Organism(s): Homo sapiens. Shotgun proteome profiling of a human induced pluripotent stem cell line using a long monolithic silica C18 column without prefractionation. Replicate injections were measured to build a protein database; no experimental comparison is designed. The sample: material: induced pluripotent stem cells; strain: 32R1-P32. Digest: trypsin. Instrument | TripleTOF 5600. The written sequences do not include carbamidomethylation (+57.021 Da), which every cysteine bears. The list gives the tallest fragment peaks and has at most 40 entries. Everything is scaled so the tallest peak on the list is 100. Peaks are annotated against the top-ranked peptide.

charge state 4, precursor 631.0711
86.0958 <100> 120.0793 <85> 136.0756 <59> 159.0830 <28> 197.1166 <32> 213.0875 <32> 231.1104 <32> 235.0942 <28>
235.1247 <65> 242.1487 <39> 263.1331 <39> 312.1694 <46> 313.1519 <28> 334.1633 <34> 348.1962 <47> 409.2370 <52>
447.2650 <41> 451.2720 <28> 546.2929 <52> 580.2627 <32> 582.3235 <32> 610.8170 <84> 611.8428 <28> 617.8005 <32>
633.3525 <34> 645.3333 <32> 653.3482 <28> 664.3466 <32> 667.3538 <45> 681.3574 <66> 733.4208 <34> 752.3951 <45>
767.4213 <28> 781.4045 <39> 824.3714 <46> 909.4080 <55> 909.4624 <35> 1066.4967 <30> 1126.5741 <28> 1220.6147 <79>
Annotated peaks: 409.24 y3 +PHR, 546.29 y4 +H, 1220.61 y10, 610.82 y10++, 667.35 y11++ +L, 348.20 b3 +SFI, 681.36 b6 +YVA, 447.27 internal-IYVA, 86.10 immonium L/I, 120.08 immonium F, 136.08 immonium Y
Putative IDs:
1. SFIYVAVMNYLPTLEFSHPHR (90%)
Share of listed intensity explained: 41% | Bond coverage: 6 of 20 | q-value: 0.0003 | Species: Homo sapiens | Order not shown by the fragments: S1-I3, Y4-A6, V7-Y10, P12-S17, P19-R21